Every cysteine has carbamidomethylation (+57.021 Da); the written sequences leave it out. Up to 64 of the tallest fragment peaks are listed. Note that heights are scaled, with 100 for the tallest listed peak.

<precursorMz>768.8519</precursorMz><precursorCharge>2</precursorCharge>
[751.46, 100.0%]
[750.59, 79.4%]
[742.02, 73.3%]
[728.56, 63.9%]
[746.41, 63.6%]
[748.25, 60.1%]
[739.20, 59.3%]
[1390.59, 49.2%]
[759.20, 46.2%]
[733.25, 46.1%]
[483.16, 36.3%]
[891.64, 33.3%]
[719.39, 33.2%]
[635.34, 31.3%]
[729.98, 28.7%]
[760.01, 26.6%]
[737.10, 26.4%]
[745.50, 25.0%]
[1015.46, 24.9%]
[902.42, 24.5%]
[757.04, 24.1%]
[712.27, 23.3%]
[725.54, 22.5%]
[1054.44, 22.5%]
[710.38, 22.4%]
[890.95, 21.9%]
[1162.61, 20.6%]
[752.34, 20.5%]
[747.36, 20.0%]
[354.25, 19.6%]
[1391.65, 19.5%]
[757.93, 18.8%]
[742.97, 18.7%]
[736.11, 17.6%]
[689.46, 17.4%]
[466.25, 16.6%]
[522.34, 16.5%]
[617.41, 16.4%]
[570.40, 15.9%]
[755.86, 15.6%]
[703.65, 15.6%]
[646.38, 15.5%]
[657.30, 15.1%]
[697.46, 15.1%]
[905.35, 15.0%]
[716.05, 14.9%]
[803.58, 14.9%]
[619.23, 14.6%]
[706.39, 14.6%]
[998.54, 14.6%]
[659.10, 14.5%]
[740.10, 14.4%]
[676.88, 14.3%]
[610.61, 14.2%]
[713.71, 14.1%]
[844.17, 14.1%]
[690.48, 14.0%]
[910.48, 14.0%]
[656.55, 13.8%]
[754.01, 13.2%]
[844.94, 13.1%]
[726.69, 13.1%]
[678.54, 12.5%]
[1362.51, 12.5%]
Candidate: [-17.0265]-QNQEYQQLM[+15.9949]DIK 99%
Monoisotopic mass: 1535.6926 Da; Explained intensity: 26%; Precursor neutral mass: 1535.689 Da
Identified fragments:
  354.25 b3
  466.25 b4-NH3
  483.16 b4
  522.34 y4
  635.34 y5
  646.38 b5
  656.55 y10++
  746.41 y6-NH3
  747.36 y6-NH3 iso1
  891.64 y7
  902.42 b7
  1015.46 b8
  1054.44 y8
  1162.61 b9
  1390.59 b11
  1391.65 b11 iso1

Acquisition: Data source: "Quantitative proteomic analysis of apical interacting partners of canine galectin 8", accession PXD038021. The biological source of the sample is Canis lupus familiaris. Conditions of this sample: treatment: GST-galectin 8 pull-down; extract: apical biotinylation and two-step affinity purification. The proteins were cleaved with trypsin. Fragmentation by CID; spectra measured on LTQ Orbitrap Elite. Fragments were measured at unit resolution, so match them within 0.5 m/z.